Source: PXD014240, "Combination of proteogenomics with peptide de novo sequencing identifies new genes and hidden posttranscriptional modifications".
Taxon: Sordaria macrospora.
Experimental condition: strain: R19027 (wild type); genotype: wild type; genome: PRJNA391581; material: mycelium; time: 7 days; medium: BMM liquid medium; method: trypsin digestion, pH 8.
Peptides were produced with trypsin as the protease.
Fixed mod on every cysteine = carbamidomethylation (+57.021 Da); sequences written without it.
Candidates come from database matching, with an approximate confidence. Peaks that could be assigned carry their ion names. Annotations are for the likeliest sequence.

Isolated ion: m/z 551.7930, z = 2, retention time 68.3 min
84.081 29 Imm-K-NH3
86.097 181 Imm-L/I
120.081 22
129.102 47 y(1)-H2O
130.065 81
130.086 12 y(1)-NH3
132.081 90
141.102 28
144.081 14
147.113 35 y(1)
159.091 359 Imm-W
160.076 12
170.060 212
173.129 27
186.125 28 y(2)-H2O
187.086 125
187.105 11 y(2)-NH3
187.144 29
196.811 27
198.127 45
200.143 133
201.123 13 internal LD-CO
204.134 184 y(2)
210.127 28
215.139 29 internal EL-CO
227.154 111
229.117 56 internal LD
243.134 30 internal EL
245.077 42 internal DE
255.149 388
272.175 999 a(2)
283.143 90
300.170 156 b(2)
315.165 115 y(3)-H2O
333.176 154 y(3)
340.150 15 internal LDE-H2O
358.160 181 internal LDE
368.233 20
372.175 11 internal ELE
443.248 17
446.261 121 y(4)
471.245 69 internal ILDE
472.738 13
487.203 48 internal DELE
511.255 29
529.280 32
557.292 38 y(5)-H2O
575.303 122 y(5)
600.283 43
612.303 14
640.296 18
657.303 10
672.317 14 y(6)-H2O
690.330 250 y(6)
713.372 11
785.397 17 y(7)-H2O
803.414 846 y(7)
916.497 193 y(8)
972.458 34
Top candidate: WILDELEGK
Match probability: 99%
Mods: none | Chemical formula: C51H79N11O16 | Theoretical neutral mass: 1101.5706 Da | Error: +0.7 ppm | Bonds covered: 8 of 8 | Source protein: RNA helicase (SMACR_04342, A0A8S9A3V3) | Taxon: Sordaria macrospora | Neutral mass: 1101.571 Da | Residues whose order the peaks leave open: none